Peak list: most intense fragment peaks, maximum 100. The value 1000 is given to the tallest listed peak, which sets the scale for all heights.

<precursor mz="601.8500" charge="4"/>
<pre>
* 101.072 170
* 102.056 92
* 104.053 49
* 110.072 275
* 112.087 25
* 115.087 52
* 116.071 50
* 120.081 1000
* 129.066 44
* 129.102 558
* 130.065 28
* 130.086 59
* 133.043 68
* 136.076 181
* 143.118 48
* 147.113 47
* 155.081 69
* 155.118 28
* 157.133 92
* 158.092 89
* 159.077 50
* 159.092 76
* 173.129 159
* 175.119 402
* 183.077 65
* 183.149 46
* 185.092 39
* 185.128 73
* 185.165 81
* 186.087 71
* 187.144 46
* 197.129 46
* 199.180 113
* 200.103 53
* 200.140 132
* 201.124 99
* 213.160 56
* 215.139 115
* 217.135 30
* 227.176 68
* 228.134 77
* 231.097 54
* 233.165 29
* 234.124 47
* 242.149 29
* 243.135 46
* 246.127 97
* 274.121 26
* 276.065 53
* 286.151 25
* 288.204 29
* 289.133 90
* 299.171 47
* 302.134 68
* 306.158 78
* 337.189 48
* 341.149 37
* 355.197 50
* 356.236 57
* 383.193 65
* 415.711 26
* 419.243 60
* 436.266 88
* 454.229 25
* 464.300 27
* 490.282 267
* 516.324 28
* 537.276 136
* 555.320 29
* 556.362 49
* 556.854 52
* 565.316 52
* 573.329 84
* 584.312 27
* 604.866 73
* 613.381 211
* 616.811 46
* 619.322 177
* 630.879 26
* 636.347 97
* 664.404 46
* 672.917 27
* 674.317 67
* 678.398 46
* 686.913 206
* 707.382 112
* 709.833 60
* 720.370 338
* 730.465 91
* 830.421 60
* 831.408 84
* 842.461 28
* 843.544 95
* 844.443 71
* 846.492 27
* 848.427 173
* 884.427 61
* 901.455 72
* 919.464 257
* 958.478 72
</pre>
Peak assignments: immonium F at 120.081, y1 at 175.119, y6 at 720.370, immonium H at 110.072, y4 at 490.282, y8 at 919.464, b11++ at 613.381, b12++ at 686.913, y5 at 619.322, y7 at 848.427, immonium Q at 101.072, IL-CO internal at 199.180, immonium E at 102.056, LA-CO internal at 157.133, y2-NH3 at 289.133, y1-NH3 at 158.092, b4 at 436.266, y7-NH3 at 831.408, b5 at 573.329, y2 at 306.158, b11-NH3++ at 604.866, LA internal at 185.128, y8-H2O at 901.455, AN internal at 186.087, TEA internal at 302.134, IL internal at 227.176, y3 at 419.243, y7-H2O at 830.421, TE internal at 231.097, AQ internal at 200.103, b10++ at 556.362, immonium M at 104.053, LAN internal at 299.171, b12-NH3++ at 678.398, b5-H2O at 555.320, b8++ at 464.300, y7-H2O++ at 415.711, immonium R-NH3 at 112.087
Suggested sequence: KGLHHKILLANFLAQTEALMR
Confidence in the match: good
Mods: none; Formula: C109H182N32O27S; Monoisotopic mass: 2403.3573 Da; Matched intensity: 55%; Cleavages seen: 14 of 20; From protein: Glucose-6-phosphate isomerase (GPI, P06744); Residues: 418-438; Taxon: Homo sapiens

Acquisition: Sample organism: Homo sapiens. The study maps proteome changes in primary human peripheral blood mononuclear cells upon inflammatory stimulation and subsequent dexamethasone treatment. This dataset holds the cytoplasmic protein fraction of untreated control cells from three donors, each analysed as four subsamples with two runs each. Sample conditions: material: peripheral blood mononuclear cells; treatment: untreated control; extract: cytoplasmic proteins; method: LC-MS/MS, Q Exactive. Peptides were generated by digestion with trypsin. Acquired with HCD fragmentation.